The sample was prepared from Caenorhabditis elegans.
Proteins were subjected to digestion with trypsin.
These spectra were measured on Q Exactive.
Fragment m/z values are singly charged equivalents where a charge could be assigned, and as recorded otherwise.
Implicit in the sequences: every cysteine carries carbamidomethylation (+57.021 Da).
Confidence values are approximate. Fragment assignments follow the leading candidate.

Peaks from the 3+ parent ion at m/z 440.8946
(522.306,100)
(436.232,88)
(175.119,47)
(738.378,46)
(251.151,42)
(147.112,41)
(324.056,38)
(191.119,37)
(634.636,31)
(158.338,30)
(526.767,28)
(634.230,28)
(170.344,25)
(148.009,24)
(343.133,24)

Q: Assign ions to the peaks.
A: 175.119 y1; 522.306 y4; 738.378 y6; 251.151 b2; 436.232 b4; 526.767 y9-18^2+

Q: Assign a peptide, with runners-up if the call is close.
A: HLNAFSEALYR [99%]